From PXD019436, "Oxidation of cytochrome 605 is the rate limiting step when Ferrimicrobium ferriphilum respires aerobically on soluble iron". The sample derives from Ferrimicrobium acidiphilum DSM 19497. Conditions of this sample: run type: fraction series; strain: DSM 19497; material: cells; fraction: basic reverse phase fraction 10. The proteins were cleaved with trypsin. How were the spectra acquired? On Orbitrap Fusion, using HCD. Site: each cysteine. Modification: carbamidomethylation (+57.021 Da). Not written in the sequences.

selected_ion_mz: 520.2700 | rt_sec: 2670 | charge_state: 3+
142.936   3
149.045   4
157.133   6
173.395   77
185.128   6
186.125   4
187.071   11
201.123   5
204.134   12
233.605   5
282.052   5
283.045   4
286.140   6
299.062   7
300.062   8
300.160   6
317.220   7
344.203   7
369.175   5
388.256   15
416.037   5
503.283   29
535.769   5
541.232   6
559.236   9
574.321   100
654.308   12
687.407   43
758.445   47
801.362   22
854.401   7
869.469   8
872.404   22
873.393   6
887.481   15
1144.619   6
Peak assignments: {"204.134": "y2", "317.220": "y3", "388.256": "y4", "503.283": "y5", "574.321": "y6", "687.407": "y7", "344.203": "y7²⁺", "758.445": "y8", "887.481": "y9", "1144.619": "y12", "187.071": "b2", "286.140": "b3", "559.236": "b6", "801.362": "b8", "872.404": "b9", "186.125": "y2-H2O", "869.469": "y9-H2O", "541.232": "b6-H2O", "654.308": "b7-H2O", "854.401": "b9-H2O", "157.133": "int. AL-CO", "185.128": "int. AL", "201.123": "int. SL"}
Assignment: ADVQ(+0.98)GSLEALADALGK
Conf.: confident
Chemical formula: C66H111N17O26
Mass error: -0.3 ppm
Explained intensity: 75%
Backbone bonds with an ion: 12 of 15